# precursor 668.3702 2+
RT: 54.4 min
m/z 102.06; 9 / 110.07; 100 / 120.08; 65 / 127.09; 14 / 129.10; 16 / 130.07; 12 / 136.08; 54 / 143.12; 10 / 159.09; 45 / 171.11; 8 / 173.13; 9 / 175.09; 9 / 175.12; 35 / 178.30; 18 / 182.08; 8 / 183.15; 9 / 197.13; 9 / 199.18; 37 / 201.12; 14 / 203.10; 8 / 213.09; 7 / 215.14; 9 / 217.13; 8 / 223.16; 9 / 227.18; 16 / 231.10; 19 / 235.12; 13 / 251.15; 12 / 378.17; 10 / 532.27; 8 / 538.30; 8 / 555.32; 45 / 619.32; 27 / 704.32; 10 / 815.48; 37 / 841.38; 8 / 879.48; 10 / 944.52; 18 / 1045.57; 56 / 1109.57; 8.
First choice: ILTEFLPM[Oxidation]LSR (50%); alternatively another sequence or form (50%)
Ion assignments: {"y1 +R": 175.12, "y5": 619.32, "y7 +FL": 879.48, "y9 +TE": 1109.57, "b2 +IL": 227.18, "y5-64": 555.32, "y7-64": 815.48, "y8-64": 944.52, "y9-64": 1045.57, "a2": 199.18, "internal-TEF": 378.17, "imm. E": 102.06, "imm. F": 120.08}

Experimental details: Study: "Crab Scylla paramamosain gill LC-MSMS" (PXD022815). The biological material was derived from Scylla paramamosain. Enzyme used for proteolysis: trypsin. Note that the data were acquired on Orbitrap Fusion Lumos with HCD fragmentation.